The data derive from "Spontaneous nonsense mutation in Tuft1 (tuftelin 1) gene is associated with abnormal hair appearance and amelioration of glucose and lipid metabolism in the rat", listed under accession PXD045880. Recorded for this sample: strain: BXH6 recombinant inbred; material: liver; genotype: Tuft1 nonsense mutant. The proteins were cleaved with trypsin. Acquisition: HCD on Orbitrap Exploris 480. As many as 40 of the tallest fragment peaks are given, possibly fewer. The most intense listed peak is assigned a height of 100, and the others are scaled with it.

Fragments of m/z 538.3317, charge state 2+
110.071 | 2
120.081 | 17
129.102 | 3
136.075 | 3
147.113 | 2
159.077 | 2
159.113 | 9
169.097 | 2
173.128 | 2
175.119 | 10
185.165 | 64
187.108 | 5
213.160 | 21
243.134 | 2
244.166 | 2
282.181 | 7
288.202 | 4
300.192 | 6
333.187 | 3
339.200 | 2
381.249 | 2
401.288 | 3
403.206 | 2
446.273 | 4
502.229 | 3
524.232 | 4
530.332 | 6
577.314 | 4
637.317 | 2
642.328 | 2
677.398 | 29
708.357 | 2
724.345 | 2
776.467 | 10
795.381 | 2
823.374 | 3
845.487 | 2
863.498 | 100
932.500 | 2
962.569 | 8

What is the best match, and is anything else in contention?
LVSVFELLR (very strong)

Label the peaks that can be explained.
- y7, 863.498
- a2, 185.165
- y5, 677.398
- b2, 213.160
- immonium F, 120.081
- y6, 776.467
- y1, 175.119
- VS-CO internal, 159.113
- y8, 962.569
- b3-H2O, 282.181
- y4, 530.332
- b3, 300.192
- VS internal, 187.108
- y2, 288.202
- y3, 401.288
- y5^2, 339.200
- VS-H2O internal, 169.097
- y7-H2O, 845.487
- EL internal, 243.134
- b4-H2O, 381.249

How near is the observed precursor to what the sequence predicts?
The calculated m/z comes out at 538.3291, for an error of +4.8 ppm.

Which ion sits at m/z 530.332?
m/z 530.332 = y4; the last 4 residues (ELLR), charge 1+.

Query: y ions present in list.
y1, y2, y3, y4, y5, y6, y7 and y8.